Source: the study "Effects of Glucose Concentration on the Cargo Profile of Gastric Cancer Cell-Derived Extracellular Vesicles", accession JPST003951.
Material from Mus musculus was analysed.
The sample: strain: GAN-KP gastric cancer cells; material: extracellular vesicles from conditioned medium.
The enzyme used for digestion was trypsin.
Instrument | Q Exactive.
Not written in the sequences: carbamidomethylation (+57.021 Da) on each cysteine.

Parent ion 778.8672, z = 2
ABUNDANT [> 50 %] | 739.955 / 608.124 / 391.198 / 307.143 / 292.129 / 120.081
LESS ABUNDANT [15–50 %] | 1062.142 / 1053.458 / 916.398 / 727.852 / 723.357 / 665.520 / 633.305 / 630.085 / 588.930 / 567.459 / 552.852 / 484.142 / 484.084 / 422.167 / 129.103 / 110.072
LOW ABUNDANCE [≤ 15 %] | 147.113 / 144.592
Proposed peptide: SGFVLHDNKHDCK
Estimated confidence: confident
Modifications: only the fixed ones | Molecular formula: C66H101N21O21S | Calculated monoisotopic mass: 1555.7202 Da | Precursor error: -0.2 ppm | Share of listed intensity explained: 55% | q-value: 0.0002 | From protein: Bone morphogenetic protein 1 (Bmp1, P98063) | Organism: Mus musculus
Ion assignments: 110.072: imm. H; 120.081: imm. F; 129.103: y1-H2O; 147.113: y1; 292.129: b3; 307.143: y2; 391.198: b4; 422.167: y3; 633.305: y10++; 916.398: y7; 1053.458: y8